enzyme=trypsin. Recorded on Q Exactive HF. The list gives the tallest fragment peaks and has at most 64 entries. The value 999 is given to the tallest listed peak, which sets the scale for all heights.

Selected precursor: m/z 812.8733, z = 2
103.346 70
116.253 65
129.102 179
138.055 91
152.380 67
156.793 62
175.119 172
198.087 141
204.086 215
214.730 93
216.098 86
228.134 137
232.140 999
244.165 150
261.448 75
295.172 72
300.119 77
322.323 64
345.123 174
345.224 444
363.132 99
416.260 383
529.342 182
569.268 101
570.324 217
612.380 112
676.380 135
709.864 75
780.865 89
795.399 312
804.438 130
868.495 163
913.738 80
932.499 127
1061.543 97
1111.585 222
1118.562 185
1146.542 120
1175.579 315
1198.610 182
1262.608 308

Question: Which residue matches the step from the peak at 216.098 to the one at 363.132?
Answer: Difference 147.034, in line with methionine (M) with oxidation (residue mass 147.035).

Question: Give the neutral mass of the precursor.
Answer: In daltons, 1623.732, from (m/z − 1.00728) × 2.

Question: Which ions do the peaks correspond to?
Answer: y1 +R at 175.12, y2 +G at 232.14, y3 +I at 345.22, y4 +A at 416.26, y5 +L at 529.34, y6 +M(ox) at 676.38, y7 +Q at 804.44, y8 +Q at 932.50, y9 +E at 1061.54, y10 +G at 1118.56, y11 +G at 1175.58, y12 +S at 1262.61, b3 +GGT at 216.10, b4 +M(ox) at 363.13, y6-CH4SO at 612.38, y8-CH4SO at 868.50, y11-CH4SO at 1111.59, y12-CH4SO at 1198.61, b3-H2O at 198.09, b4-H2O at 345.12

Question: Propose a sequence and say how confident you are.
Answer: GGTM(ox)SGGEQQM(ox)LAIGR - firm

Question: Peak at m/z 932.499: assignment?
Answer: The peak at m/z 932.499 is the ion y8, which here means the last 8 residues (QQMLAIGR), charge 1+.

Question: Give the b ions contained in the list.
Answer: b3 and b4.

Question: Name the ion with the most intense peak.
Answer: Peak at m/z 232.140, assigned y2: the last 2 residues (GR), charge 1+.

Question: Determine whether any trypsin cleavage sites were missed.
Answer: Zero.